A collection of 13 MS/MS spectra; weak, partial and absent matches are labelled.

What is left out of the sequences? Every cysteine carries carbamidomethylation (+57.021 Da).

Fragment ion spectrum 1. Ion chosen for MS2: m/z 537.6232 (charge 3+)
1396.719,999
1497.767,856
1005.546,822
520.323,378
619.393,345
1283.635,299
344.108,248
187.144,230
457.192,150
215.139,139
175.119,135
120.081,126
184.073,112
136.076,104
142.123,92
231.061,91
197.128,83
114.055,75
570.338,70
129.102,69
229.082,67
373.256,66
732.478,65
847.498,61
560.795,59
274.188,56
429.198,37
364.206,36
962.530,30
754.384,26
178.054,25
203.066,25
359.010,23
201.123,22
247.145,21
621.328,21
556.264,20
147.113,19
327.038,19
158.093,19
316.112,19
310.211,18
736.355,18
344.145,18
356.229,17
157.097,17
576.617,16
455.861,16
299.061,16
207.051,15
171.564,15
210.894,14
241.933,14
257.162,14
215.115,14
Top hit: ITLYDIRDELFGR (99%)
Mods: none
Mass error: +0.8 ppm
From protein: Suppressor of Ty 6 homolog (NEMVEDRAFT_v1g192816, A7SRR7)
Stretches of unproven order: I6-R7, E9-G12
Identified fragments:
ion	m/z
y1	175.119
y5	621.328
y6	736.355
y8	1005.546
y9(2+)	560.795
y10	1283.635
y11	1396.719
y12	1497.767
b2	215.139
y1-17	158.093
y2-17	215.115
b2-18	197.128
b3-18	310.211
a2	187.144
immonium F	120.081
immonium Y	136.076

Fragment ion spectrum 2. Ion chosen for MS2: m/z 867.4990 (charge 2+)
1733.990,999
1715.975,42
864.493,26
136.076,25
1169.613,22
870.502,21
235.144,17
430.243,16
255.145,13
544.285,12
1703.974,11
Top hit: VPVLRPSDLVVEASPR (60%)
Identified fragments:
ion	m/z
y4	430.243
y8	870.502
y11	1169.613
b8	864.493
y2-17	255.145
precursor	1733.990

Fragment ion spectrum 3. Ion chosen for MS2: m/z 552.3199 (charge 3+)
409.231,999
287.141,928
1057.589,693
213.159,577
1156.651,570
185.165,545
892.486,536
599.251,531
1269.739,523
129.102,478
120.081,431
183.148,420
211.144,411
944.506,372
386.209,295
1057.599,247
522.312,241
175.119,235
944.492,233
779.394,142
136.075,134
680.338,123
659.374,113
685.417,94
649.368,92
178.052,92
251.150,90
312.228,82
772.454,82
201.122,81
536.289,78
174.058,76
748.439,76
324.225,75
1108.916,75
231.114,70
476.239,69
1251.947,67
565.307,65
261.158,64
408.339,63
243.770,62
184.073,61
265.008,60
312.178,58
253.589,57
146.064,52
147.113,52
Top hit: (ac)-MLVLVLGDLHIPHR (99%)
Mods: acetylation on the N-terminus
Mass error: -0.6 ppm
From protein: Vacuolar protein sorting-associated protein 29 (NEMVEDRAFT_v1g182326, A7RV73)
Stretches of unproven order: G7-D8
Identified fragments:
ion	m/z
y1	175.119
y2	312.178
y3	409.231
y4	522.312
y5	659.374
y6	772.454
y8	944.506
y9	1057.589
y10	1156.651
y11	1269.739
b1	174.058
b2	287.141
b3	386.209
a1	146.064
int IP-28	183.148
int LV-28	185.165
int IP	211.144
int LV	213.159
int LH	251.150
int VLV	312.228

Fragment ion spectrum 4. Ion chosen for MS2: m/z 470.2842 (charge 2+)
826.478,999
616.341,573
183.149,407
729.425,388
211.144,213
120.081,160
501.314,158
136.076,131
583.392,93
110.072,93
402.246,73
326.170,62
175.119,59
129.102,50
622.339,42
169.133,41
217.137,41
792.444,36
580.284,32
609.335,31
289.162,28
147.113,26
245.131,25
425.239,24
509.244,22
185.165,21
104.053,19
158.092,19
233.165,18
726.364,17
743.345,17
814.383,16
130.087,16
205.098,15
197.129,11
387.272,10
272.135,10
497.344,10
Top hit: LPIDVLNR (99%)
Mods: none
Mass error: -1.1 ppm
From protein: Vitellogenin (NEMVEDRAFT_v1g205229, A7S177)
Stretches of unproven order: none
Identified fragments:
ion	m/z
y1	175.119
y2	289.162
y3	402.246
y4	501.314
y5	616.341
y6	729.425
y7	826.478
b2	211.144
y1-17	158.092
y2-17	272.135
a2	183.149
int PID	326.170
int PIDV	425.239

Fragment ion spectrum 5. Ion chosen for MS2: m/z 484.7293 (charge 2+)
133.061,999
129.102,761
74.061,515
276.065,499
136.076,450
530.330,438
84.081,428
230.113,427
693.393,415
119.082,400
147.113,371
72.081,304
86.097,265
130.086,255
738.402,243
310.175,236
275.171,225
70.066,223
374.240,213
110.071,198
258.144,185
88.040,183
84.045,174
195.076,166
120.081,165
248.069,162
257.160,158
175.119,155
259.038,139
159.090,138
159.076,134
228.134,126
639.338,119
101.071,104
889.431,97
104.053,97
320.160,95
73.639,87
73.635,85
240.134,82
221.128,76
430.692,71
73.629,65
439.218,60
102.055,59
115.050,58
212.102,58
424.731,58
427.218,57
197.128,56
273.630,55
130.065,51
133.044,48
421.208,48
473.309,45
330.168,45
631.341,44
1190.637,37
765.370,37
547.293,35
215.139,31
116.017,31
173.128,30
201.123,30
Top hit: DCYGVVQK (99%)
Mods: only the fixed ones
Mass error: +0.8 ppm
Stretches of unproven order: none
Identified fragments:
ion	m/z
y1	147.113
y2	275.171
y3	374.240
y4	473.309
y5	530.330
y6	693.393
y7(2+)	427.218
b2	276.065
y1-18	129.102
y1-17	130.086
y2-18	257.160
y2-17	258.144
a1	88.040
a2	248.069
int YGV	320.160
immonium V	72.081
immonium Q-17	84.045
immonium K-17	84.081
immonium Q	101.071
immonium C(cam)	133.044
immonium Y	136.076

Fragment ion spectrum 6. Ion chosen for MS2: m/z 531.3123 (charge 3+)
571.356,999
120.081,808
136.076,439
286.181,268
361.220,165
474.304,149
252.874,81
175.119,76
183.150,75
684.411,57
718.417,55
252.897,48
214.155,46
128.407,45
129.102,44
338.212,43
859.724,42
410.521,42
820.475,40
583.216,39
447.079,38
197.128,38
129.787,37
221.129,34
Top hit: QILLFSATFPISVR (90%)
Mods: none
Mass error: +1.1 ppm
From protein: RNA helicase (NEMVEDRAFT_v1g167719, A7S8H2)
Stretches of unproven order: Q1-T8, S12-V13
Identified fragments:
ion	m/z
y1	175.119
y3	361.220
y4	474.304
y5	571.356
y5(2+)	286.181
y6	718.417
b6-18	684.411
a2	214.155
immonium F	120.081

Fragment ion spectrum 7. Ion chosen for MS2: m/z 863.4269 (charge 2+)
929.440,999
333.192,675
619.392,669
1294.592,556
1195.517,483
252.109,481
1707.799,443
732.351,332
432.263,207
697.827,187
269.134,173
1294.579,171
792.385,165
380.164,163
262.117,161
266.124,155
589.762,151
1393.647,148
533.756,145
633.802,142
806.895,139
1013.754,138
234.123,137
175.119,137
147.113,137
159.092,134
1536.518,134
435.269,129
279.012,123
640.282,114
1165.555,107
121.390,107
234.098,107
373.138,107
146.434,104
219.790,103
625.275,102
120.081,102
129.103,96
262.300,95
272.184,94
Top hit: GGHQSGTGHFTQVVWK (90%)
Mods: none
Mass error: +0.5 ppm
From protein: SCP domain-containing protein (NEMVEDRAFT_v1g233975, A7RH92)
Stretches of unproven order: G1-H3, S5-T7, G8-Q12
Identified fragments:
ion	m/z
y1	147.113
y2	333.192
y3	432.263
b3	252.109
b4	380.164
b7	625.275
b12	1195.517
b13	1294.592
b14	1393.647
y1-18	129.103
b3-18	234.098
b12-17(2+)	589.762
immonium F	120.081
immonium W	159.092

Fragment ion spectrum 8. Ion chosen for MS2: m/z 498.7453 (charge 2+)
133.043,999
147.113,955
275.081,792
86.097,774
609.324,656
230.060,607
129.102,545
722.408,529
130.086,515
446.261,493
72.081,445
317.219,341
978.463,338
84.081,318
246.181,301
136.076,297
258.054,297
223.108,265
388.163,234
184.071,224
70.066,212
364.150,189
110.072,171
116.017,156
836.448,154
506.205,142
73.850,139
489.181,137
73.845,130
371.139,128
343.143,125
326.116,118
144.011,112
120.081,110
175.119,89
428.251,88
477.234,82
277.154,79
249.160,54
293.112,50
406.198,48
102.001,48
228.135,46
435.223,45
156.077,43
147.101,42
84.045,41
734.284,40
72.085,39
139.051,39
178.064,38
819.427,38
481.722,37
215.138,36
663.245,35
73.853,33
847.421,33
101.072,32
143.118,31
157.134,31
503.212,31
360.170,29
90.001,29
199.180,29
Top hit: CNLYEAVK (99%)
Mods: only the fixed ones
Mass error: +1.4 ppm
From protein: Uncharacterized protein (NEMVEDRAFT_v1g245153, A7SGM0)
Stretches of unproven order: none
Identified fragments:
ion	m/z
y1	147.113
y2	246.181
y3	317.219
y4	446.261
y5	609.324
y6	722.408
y7	836.448
b2	275.081
b3	388.163
y1-18	129.102
y1-17	130.086
y4-18	428.251
y7-17	819.427
b2-17	258.054
b3-17	371.139
b5-17	663.245
b6-17	734.284
a1	133.043
a3	360.170
int NL	228.135
int LY-28	249.160
int LY	277.154
int YE	293.112
int YEA	364.150
int LYE	406.198
int LYEA	477.234
immonium V	72.081
immonium E-18	84.045
immonium K-17	84.081
immonium L/I	86.097
immonium Y	136.076

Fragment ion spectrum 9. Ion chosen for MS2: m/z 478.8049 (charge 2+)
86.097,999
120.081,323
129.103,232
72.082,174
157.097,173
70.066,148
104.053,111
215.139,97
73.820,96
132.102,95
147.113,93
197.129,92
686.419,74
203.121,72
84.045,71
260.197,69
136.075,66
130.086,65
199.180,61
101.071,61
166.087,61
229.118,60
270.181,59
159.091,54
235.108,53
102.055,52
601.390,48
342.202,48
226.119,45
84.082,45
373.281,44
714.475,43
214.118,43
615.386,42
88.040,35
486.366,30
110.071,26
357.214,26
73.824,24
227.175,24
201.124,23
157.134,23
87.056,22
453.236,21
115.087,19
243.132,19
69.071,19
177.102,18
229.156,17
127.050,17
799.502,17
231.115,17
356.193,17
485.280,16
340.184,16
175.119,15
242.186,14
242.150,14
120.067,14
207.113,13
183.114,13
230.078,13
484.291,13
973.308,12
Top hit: ELLDLLIK (99%)
Mods: none
Mass error: -0.1 ppm
From protein: Uncharacterized protein (NEMVEDRAFT_v1g104733, A7S504)
Stretches of unproven order: E1-L2
Identified fragments:
ion	m/z
y1	147.113
y2	260.197
y3	373.281
y4	486.366
y5	601.390
y6	714.475
b2	243.132
y1-18	129.103
y1-17	130.086
y2-18	242.186
b4-18	453.236
a1	102.055
a2	215.139
int LLD	342.202
immonium E-18	84.045
immonium K-17	84.082
immonium L/I	86.097
immonium D	88.040

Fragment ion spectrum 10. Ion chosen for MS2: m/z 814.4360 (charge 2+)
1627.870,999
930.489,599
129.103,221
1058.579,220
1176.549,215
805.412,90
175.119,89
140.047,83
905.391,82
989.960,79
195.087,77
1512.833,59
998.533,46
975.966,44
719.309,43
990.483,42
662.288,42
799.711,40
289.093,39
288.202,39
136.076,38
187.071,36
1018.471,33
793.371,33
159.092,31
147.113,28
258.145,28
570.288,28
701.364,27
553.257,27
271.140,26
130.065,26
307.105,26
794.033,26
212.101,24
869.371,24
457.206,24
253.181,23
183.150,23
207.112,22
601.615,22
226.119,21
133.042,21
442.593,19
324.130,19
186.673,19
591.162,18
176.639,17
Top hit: DAVGNIKPESLSEIR (99%)
Mods: none
Mass error: -0.2 ppm
Stretches of unproven order: V3-N5, P8-E13
Identified fragments:
ion	m/z
y1	175.119
y2	288.202
y8	930.489
y9	1058.579
y14	1512.833
b2	187.071
b5	457.206
b6	570.288
b6-17	553.257
a3	258.145
precursor	1627.870
int VGN	271.140

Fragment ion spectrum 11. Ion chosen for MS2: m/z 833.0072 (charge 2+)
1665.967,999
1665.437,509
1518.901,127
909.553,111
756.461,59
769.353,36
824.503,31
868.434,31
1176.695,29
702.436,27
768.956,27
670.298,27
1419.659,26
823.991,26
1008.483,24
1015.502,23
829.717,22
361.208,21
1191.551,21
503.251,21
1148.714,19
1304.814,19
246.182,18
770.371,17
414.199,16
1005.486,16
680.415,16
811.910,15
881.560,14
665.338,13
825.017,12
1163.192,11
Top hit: LLRDQGIIPGIKVDK (90%)
Mods: none
Mass error: +0.8 ppm
From protein: Fructose-bisphosphate aldolase (NEMVEDRAFT_v1g244812, A7SF13)
Stretches of unproven order: L1-I8, P9-K12
Identified fragments:
ion	m/z
y3	361.208
y7	756.461
b8	909.553
b12	1304.814
b13(2+)	702.436
b14	1518.901
a8	881.560

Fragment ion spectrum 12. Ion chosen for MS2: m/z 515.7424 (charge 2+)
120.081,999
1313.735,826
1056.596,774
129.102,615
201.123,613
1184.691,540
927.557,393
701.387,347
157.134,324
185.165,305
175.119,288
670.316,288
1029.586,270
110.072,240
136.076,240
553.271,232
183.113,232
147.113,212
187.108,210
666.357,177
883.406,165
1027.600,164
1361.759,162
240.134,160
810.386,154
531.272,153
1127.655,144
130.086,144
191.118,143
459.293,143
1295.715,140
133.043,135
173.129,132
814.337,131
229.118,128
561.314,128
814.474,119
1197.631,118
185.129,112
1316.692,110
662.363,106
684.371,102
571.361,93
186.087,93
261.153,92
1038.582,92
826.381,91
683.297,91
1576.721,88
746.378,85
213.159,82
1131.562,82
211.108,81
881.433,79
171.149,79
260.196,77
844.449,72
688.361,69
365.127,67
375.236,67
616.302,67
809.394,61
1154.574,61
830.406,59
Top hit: FGCLTNYR (99%)
Mods: only the fixed ones
Mass error: +0.0 ppm
From protein: Transport and Golgi organization protein 2 homolog (NEMVEDRAFT_v1g243974, A7SAI6)
Stretches of unproven order: T5-Y7
Identified fragments:
ion	m/z
y1	175.119
y4	553.271
y5	666.357
y6	826.381
y7	883.406
b3	365.127
immonium F	120.081
immonium C(cam)	133.043
immonium Y	136.076

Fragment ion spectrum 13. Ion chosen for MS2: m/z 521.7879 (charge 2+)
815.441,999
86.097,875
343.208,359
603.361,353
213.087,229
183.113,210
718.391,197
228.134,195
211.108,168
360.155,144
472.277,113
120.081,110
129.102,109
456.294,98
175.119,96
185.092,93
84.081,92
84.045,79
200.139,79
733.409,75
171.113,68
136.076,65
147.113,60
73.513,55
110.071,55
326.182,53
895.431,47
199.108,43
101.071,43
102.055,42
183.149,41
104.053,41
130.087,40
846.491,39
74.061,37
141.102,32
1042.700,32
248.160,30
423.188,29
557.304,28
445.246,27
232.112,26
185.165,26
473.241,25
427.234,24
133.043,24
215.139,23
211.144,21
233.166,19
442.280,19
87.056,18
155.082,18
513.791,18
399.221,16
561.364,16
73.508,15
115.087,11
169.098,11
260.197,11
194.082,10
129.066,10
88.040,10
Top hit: LNPDFIPAR (99%)
Mods: none
Mass error: +0.5 ppm
From protein: Mitochondrial import receptor subunit TOM70 (NEMVEDRAFT_v1g234457, A7RTM1)
Stretches of unproven order: L1-N2, P7-A8
Identified fragments:
ion	m/z
y1	175.119
y3	343.208
y4	456.294
y5	603.361
y6	718.391
y7	815.441
b2	228.134
y3-17	326.182
y7-18(2+)	399.221
b2-17	211.108
b4-17	423.188
a2	200.139
int PA-28	141.102
int PA	169.098
int IP-28	183.149
int PD-28	185.092
int IP	211.144
int PD	213.087
int PDF	360.155
int PDFI	473.241
immonium L/I	86.097
immonium N	87.056
immonium D	88.040
immonium F	120.081

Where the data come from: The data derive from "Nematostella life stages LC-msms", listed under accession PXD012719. Derived from Nematostella vectensis. Peptides were produced with trypsin as the protease. Instrument = Q Exactive. Fragment peaks have been charge-reduced to 1+ wherever their charge could be determined.